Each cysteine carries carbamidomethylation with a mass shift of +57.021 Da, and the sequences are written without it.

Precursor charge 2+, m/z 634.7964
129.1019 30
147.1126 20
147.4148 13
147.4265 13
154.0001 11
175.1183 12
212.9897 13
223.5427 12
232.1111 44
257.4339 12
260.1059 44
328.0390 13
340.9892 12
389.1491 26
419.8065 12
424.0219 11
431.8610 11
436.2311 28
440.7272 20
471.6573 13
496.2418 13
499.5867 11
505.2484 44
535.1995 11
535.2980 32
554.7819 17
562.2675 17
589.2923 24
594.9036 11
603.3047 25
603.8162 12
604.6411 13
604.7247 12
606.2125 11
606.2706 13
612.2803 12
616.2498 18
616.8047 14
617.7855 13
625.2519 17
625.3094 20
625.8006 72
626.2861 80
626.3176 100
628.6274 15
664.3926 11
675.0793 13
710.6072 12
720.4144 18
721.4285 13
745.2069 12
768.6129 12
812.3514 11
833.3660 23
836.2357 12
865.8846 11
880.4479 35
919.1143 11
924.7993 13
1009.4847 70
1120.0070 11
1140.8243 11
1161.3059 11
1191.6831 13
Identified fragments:
626.2861 → parent-17(2+)
1009.4847 → y(8)
260.1059 → b(2)
232.1111 → a(2)
505.2484 → y(8)(2+)
880.4479 → y(7)
535.2980 → y(4)
436.2311 → y(3)
389.1491 → b(3)
833.3660 → b(7)
440.7272 → y(7)(2+)
720.4144 → y(6)
554.7819 → y(9)(2+)
496.2418 → y(8)-18(2+)
175.1183 → y(1)
Ranked matches:
1) CVECGKVFNR, almost certain
Monoisotopic mass: 1267.5802 Da; Error: -1.5 ppm; Explained intensity: 38%; Bonds covered: 7 of 9; Observed mass: 1267.578 Da; Residues whose order the peaks leave open: G5-K6, F8-N9

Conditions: Sample conditions: run type: standard. The spectra were recorded with HCD fragmentation. These are synthetic peptides, not a digest.